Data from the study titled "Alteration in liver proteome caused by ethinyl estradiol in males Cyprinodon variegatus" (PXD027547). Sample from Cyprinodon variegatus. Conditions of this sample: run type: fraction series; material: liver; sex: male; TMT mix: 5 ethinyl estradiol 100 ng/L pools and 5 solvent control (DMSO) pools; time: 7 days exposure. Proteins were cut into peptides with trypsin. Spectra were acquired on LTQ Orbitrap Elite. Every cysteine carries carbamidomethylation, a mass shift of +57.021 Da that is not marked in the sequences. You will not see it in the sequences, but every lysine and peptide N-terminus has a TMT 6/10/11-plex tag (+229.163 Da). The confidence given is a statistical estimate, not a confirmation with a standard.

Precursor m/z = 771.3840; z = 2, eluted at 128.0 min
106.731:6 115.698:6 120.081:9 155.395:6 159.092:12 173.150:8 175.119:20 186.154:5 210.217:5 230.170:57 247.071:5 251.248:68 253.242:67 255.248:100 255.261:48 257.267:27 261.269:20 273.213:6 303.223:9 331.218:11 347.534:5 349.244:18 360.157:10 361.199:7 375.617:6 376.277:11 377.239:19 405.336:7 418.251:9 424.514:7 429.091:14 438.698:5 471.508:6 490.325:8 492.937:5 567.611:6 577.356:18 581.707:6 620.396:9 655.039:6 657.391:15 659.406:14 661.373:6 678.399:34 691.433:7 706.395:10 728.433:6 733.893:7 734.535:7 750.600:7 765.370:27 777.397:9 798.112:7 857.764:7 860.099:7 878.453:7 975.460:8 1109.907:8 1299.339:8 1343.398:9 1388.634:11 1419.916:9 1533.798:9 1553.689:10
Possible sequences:
1. TSPFDTTMAWR (0.90)
Chemical formula: C66[13C]4H105N16[15N]O20S | Monoisotopic mass: 1540.7547 Da | Matched intensity: 19% | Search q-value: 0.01 | Source protein: STEAP family member 4 (A0A3Q2FQP2) | Residues: 338-348 | Protein's organism: Cyprinodon variegatus | Residues whose order the peaks leave open: P3-D5, T7-A9
Fragment annotation:
175.119 → y1
361.199 → y2
765.370 → y6
331.218 → b1
418.251 → b2
777.397 → b5
878.453 → b6
303.223 → a1
120.081 → imm. F
159.092 → imm. W
230.170 → intact tag